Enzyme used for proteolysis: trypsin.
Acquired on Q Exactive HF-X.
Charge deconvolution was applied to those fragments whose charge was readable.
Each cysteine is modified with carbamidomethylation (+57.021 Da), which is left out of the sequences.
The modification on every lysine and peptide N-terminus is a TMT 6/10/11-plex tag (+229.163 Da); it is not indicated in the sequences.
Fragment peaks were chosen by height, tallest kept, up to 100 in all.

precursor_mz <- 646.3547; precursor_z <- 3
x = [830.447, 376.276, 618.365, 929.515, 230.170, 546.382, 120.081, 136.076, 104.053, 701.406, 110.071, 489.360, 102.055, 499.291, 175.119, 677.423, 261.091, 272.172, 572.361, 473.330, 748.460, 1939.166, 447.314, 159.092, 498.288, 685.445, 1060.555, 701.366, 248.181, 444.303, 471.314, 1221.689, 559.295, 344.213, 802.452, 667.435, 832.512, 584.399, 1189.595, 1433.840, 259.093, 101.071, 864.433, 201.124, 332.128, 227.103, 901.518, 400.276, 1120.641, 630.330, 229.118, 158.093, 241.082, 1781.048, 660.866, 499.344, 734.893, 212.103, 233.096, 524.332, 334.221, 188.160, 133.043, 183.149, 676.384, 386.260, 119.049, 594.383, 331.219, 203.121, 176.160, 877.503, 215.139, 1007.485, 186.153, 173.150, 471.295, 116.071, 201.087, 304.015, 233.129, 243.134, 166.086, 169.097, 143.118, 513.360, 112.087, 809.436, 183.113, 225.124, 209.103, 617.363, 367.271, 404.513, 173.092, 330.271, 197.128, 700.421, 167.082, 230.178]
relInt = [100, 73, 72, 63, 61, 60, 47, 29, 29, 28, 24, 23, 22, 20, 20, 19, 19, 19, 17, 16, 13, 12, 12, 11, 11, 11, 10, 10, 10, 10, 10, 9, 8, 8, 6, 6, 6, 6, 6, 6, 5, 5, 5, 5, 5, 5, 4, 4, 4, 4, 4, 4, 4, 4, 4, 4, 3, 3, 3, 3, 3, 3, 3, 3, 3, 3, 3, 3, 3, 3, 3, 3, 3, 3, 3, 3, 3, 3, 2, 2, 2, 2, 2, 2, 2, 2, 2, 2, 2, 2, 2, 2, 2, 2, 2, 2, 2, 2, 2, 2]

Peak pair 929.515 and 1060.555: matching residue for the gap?
The peaks are 131.040 apart, matching methionine (M) with residue mass 131.040.

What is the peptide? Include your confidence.
TLQEEVMEAMGIK
Conf.: 0.99
Runners-up: -

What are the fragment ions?
376.276 y1; 489.360 y2; 546.382 y3; 677.423 y4; 748.460 y5; 877.503 y6; 331.219 b1; 444.303 b2; 572.361 b3; 701.406 b4; 830.447 b5; 929.515 b6; 1060.555 b7; 1189.595 b8; 802.452 a5; 901.518 a6; 173.092 EA-CO internal; 201.087 EA internal; 201.124 EV-CO internal; 229.118 EV internal; 233.096 ME-CO internal; 241.082 EE-H2O internal; 259.093 EE internal; 261.091 ME internal; 332.128 MEA internal; 101.071 Imm-Q; 102.055 Imm-E; 104.053 Imm-M; 230.170 intact tag

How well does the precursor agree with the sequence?
Calculation gives m/z 646.3544, hence an error of +0.4 ppm.